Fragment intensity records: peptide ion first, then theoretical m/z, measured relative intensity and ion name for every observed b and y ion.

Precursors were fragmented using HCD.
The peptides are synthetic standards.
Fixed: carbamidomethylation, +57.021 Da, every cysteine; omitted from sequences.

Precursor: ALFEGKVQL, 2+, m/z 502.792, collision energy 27
- {132.102, 0.12} <y1>
- {185.128, 0.73} <b2>
- {260.160, 0.06} <y2>
- {332.197, 0.16} <b3>
- {359.229, 0.04} <y3>
- {373.216, 0.01} <b7²⁺>
- {410.732, 0.83} <y7²⁺>
- {437.245, 0.02} <b8²⁺>
- {461.239, 0.05} <b4>
- {467.274, 0.06} <y8²⁺>
- {487.324, 0.04} <y4>
- {518.261, 0.01} <b5>
- {544.345, 0.79} <y5>
- {646.356, 0.02} <b6>
- {673.388, 0.57} <y6>
- {745.424, 0.07} <b7>
- {820.456, 1.00} <y7>
- {873.483, 0.07} <b8>
- {933.540, 0.01} <y8>

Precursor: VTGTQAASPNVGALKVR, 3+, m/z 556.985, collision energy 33
- {175.119, 0.12} <y1>
- {201.123, 0.36} <b2>
- {258.145, 0.03} <b3>
- {258.187, 0.02} <y4²⁺>
- {274.187, 0.09} <y2>
- {293.705, 0.03} <y5²⁺>
- {322.216, 0.10} <y6²⁺>
- {359.193, 0.07} <b4>
- {371.750, 0.06} <y7²⁺>
- {402.282, 0.11} <y3>
- {428.772, 0.05} <y8²⁺>
- {477.298, 1.00} <y9²⁺>
- {487.251, 0.03} <b5>
- {515.366, 0.13} <y4>
- {520.814, 0.50} <y10²⁺>
- {556.333, 0.40} <y11²⁺>
- {558.288, 0.03} <b6>
- {586.404, 0.12} <y5>
- {591.851, 0.53} <y12²⁺>
- {629.325, 0.02} <b7>
- {643.425, 0.75} <y6>
- {655.881, 0.17} <y13²⁺>
- {706.404, 0.05} <y14²⁺>
- {716.357, 0.02} <b8>
- {734.915, 0.22} <y15²⁺>
- {742.493, 0.16} <y7>
- {785.439, 0.08} <y16²⁺>
- {856.536, 0.10} <y8>
- {927.453, 0.03} <b10>
- {953.589, 0.46} <y9>
- {1040.621, 0.23} <y10>
- {1111.658, 0.15} <y11>
- {1182.695, 0.08} <y12>

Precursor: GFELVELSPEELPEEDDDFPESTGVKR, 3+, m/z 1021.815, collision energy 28
- {175.119, 0.40} <y1>
- {205.097, 0.55} <b2>
- {334.140, 1.00} <b3>
- {447.224, 0.77} <b4>
- {546.292, 0.26} <b5>
- {675.335, 0.31} <b6>
- {788.419, 0.26} <b7>
- {860.887, 0.29} <y15²⁺>
- {873.479, 0.34} <y8>
- {875.451, 0.26} <b8>
- {917.429, 0.17} <y16²⁺>
- {1020.547, 0.24} <y9>
- {1094.998, 0.95} <y19²⁺>
- {1135.574, 0.13} <y10>
- {1138.514, 0.71} <y20²⁺>
- {1195.056, 0.17} <y21²⁺>
- {1250.601, 0.15} <y11>
- {1259.577, 0.40} <y22²⁺>
- {1720.766, 0.43} <y15>

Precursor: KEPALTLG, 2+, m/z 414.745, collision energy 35
- {189.123, 1.00} <y2>
- {258.145, 0.29} <b2>
- {290.171, 0.06} <y3>
- {320.687, 0.07} <b6²⁺>
- {403.255, 0.01} <y4>
- {426.235, 0.64} <b4>
- {539.319, 0.62} <b5>
- {571.345, 0.02} <y6>
- {640.366, 0.87} <b6>
- {753.451, 0.01} <b7>

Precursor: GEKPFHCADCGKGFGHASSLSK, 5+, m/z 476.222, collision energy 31
- {147.113, 1.00} <y1>
- {187.071, 0.30} <b2>
- {234.145, 0.64} <y2>
- {348.677, 0.16} <b6²⁺>
- {365.198, 0.25} <y7²⁺>
- {393.709, 0.10} <y8²⁺>
- {412.219, 0.15} <b4>
- {428.692, 0.27} <b7²⁺>
- {434.261, 0.20} <y4>
- {445.887, 0.39} <y13³⁺>
- {464.211, 0.15} <b8²⁺>
- {467.243, 0.39} <y9²⁺>
- {482.208, 0.29} <b13³⁺>
- {484.230, 0.25} <y14³⁺>
- {495.754, 0.36} <y10²⁺>
- {507.909, 0.14} <y15³⁺>
- {521.293, 0.75} <y5>
- {559.287, 0.21} <b5>
- {561.252, 0.20} <y16³⁺>
- {592.330, 0.58} <y6>
- {595.924, 0.24} <b16³⁺>
- {668.327, 0.33} <y13²⁺>
- {688.312, 0.25} <y19³⁺>

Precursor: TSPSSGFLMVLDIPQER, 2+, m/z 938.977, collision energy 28
- {175.119, 0.05} <y1>
- {189.087, 0.03} <b2>
- {304.162, 0.01} <y2>
- {373.172, 0.01} <b4>
- {432.220, 0.01} <y3>
- {460.204, 0.01} <b5>
- {517.225, 0.01} <b6>
- {529.273, 0.94} <y4>
- {642.357, 0.36} <y5>
- {664.294, 0.07} <b7>
- {757.384, 0.36} <y6>
- {777.378, 0.11} <b8>
- {844.937, 1.00} <y15²⁺>
- {870.468, 0.54} <y7>
- {888.453, 0.03} <y16²⁺>
- {908.418, 0.11} <b9>
- {969.536, 0.45} <y8>
- {1007.487, 0.10} <b10>
- {1100.577, 0.48} <y9>
- {1120.571, 0.04} <b11>
- {1213.661, 0.29} <y10>
- {1235.598, 0.06} <b12>
- {1348.682, 0.06} <b13>
- {1360.729, 0.07} <y11>
- {1417.751, 0.10} <y12>
- {1504.783, 0.05} <y13>
- {1591.815, 0.02} <y14>
- {1688.868, 0.01} <y15>

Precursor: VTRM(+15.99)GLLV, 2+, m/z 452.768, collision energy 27
- {118.086, 0.27} <y1>
- {201.123, 0.06} <b2>
- {231.170, 0.34} <y2>
- {281.144, 0.01} <b5²⁺>
- {337.686, 0.17} <b6²⁺>
- {357.224, 0.03} <b3>
- {394.228, 0.08} <b7²⁺>
- {403.234, 0.01} <y7²⁺>
- {504.260, 0.03} <b4>
- {561.281, 0.07} <b5>
- {674.365, 1.00} <b6>
- {704.412, 0.07} <y6>
- {787.449, 0.55} <b7>
- {805.460, 0.12} <y7>

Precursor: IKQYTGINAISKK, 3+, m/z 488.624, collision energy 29
- {147.113, 0.14} <y1>
- {238.166, 0.04} <y4²⁺>
- {242.186, 0.26} <b2>
- {273.684, 0.08} <y5²⁺>
- {275.208, 0.10} <y2>
- {317.682, 0.02} <b5²⁺>
- {330.706, 0.43} <y6²⁺>
- {346.192, 0.06} <b6²⁺>
- {362.240, 0.47} <y3>
- {370.245, 0.13} <b3>
- {387.248, 0.10} <y7²⁺>
- {402.734, 0.04} <b7²⁺>
- {415.758, 0.12} <y8²⁺>
- {459.756, 0.15} <b8²⁺>
- {466.282, 0.15} <y9²⁺>
- {475.324, 0.53} <y4>
- {495.274, 0.09} <b9²⁺>
- {533.308, 0.05} <b4>
- {546.361, 0.51} <y5>
- {547.814, 0.29} <y10²⁺>
- {595.332, 0.05} <b11²⁺>
- {611.843, 0.67} <y11²⁺>
- {634.356, 0.04} <b5>
- {659.380, 0.01} <b12²⁺>
- {660.404, 1.00} <y6>
- {675.891, 0.61} <y12²⁺>
- {691.377, 0.52} <b6>
- {773.488, 0.04} <y7>
- {804.461, 0.19} <b7>
- {830.509, 0.15} <y8>
- {918.504, 0.05} <b8>
- {931.557, 0.12} <y9>
- {989.541, 0.05} <b9>
- {1094.620, 0.03} <y10>

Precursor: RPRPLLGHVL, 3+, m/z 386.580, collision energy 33
- {132.102, 0.20} <y1>
- {205.635, 0.04} <b3²⁺>
- {231.170, 0.08} <y2>
- {254.161, 0.03} <b2>
- {310.703, 0.03} <b5²⁺>
- {367.245, 0.05} <b6²⁺>
- {368.229, 0.04} <y3>
- {395.756, 0.93} <b7²⁺>
- {410.262, 0.02} <b3>
- {425.251, 0.02} <y4>
- {464.285, 1.00} <b8²⁺>
- {513.820, 0.03} <b9²⁺>
- {538.335, 0.01} <y5>
- {620.399, 0.01} <b5>
- {651.419, 0.02} <y6>
- {733.483, 0.02} <b6>
- {748.472, 0.03} <y7>
- {790.505, 0.30} <b7>